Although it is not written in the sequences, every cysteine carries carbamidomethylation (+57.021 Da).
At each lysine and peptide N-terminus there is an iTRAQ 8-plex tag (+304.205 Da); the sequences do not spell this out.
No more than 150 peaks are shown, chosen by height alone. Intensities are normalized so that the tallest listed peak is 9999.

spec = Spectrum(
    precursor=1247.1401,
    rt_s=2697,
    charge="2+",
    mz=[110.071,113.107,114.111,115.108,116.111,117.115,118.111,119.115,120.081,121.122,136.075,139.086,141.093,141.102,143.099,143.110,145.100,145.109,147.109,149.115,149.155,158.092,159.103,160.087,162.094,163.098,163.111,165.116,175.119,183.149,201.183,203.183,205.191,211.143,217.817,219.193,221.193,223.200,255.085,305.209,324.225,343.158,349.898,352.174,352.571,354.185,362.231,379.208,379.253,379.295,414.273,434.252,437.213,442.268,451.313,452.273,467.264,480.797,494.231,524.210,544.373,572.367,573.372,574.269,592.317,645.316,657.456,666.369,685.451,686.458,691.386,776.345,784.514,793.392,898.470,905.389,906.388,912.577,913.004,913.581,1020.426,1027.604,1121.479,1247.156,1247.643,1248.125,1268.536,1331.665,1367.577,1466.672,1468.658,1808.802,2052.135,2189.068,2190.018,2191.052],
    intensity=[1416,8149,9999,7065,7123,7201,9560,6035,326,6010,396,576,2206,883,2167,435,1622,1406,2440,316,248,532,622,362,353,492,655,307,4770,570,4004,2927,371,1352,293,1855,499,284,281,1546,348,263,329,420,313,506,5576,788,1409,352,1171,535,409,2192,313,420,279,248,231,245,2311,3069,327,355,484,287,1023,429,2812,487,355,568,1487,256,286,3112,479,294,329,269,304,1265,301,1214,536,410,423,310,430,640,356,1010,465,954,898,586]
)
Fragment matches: y_1 at 175.12, y_3 at 437.21, y_4 at 574.27, y_5 at 645.32, y_6 at 776.35, y_7 at 905.39, y_8 at 1020.43, y_9 at 1121.48, y_10 at 1268.54, y_11 at 1367.58, y_12 at 1466.67, y_15 at 1808.80, b_1 at 362.23, b_3 at 572.37, b_4 at 685.45, b_5 at 784.51, b_6 at 912.58, b_7 at 1027.60, y_1-NH3 at 158.09, a_3 at 544.37, a_4 at 657.46, internal-PLL at 324.23, internal-VQD at 343.16, H immonium at 110.07, intact tag at 305.21, reporter at 113.11, reporter at 114.11, reporter at 115.11, reporter at 116.11, reporter at 117.12, reporter at 118.11, reporter at 119.12, reporter at 121.12, b_3 isotope at 573.37, b_4 isotope at 686.46, y_7 isotope at 906.39, b_6 isotope at 913.58
What it could be:
- GPLLVQDVVFTDEMAHFDR (0.99)
Theoretical neutral mass: 2492.2676 Da
Backbone bonds with an ion: 16 of 18
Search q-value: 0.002

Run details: The sample derives from Microcystis aeruginosa. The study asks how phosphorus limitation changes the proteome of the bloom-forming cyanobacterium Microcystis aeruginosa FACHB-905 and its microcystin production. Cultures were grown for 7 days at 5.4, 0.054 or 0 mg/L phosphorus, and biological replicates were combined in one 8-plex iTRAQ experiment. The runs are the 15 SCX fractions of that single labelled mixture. Recorded for this sample: strain: FACHB-905; material: cells; medium: BG-11 with varied phosphorus; time: 7 days; mixed conditions: phosphorus 5.4 mg/L (2 replicates), 0.054 mg/L (3 replicates), 0 mg/L (3 replicates); fraction: SCX fraction 9. Proteins were proteolysed with trypsin. Spectra from Q Exactive HF, fragmentation method HCD.